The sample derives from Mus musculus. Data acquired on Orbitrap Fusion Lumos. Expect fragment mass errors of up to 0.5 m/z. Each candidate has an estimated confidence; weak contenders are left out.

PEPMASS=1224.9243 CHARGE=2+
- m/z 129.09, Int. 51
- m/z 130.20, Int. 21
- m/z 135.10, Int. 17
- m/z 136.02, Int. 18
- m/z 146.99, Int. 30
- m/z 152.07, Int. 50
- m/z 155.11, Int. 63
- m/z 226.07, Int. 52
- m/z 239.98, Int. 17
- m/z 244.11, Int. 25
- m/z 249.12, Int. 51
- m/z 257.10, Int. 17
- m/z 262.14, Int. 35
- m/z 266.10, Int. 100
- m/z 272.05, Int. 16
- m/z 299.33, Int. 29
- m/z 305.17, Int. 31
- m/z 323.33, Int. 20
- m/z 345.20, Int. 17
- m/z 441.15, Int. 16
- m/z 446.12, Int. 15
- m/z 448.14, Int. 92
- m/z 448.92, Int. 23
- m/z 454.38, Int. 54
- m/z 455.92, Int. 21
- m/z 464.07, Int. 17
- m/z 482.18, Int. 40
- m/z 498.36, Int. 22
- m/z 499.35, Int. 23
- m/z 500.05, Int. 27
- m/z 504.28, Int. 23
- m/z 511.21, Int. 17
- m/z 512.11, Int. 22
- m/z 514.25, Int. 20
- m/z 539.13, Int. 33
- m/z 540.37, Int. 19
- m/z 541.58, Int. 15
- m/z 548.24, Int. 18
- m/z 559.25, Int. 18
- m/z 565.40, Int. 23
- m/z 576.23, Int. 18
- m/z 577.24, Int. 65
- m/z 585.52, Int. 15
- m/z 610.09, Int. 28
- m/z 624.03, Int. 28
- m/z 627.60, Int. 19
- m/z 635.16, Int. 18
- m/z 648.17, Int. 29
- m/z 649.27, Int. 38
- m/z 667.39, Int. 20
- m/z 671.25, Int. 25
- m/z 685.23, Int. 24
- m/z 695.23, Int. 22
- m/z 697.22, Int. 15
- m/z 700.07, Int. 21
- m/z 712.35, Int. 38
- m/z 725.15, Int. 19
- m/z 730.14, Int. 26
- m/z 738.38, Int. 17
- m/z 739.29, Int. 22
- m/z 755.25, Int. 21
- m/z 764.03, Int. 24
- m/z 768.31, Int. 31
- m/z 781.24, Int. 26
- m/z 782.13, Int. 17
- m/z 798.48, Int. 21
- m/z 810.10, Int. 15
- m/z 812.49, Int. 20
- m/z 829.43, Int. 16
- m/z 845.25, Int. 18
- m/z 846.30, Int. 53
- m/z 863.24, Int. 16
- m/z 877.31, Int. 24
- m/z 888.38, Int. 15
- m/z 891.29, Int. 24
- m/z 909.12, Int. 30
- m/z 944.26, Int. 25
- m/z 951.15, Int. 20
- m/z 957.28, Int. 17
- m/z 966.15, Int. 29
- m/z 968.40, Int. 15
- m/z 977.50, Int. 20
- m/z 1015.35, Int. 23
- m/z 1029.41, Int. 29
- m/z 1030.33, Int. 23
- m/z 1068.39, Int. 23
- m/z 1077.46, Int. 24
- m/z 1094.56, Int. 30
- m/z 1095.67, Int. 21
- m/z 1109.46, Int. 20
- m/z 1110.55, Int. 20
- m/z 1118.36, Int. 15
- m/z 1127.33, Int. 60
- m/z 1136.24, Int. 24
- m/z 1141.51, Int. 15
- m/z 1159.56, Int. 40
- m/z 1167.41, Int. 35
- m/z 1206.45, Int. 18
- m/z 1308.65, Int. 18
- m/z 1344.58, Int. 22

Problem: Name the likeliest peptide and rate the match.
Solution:
  HQSEQGNQGQES[+79.9663]DS[+79.9663]EAEGEDK 99%

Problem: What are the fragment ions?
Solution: b2 266.10 | y4 448.14 | y5 577.24 | y8-H3PO4 846.30 | y1-H2O 129.09 | b2-NH3 249.12 | b4 482.18 | b6-H2O 649.27 | y2 262.14 | b10 or b19^2 1094.56 | y1 146.99 | y6 648.17 | b5 610.09 | b7 781.24 | y2-H2O 244.11 | y8 944.26 | b10-NH3 1077.46 | b8-H2O 891.29 | b6 667.39 | b11-NH3 1206.45 | y5-H2O 559.25 | b7 M+1 782.13

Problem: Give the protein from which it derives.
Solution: SPARC-like protein 1 (Sparcl1, P70663), residues 259 to 279.

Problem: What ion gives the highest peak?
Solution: The peak at m/z 266.10 belongs to b2, i.e. the first 2 residues (HQ), charge 1+.

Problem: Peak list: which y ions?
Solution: y1, y2, y4, y5, y6 and y8.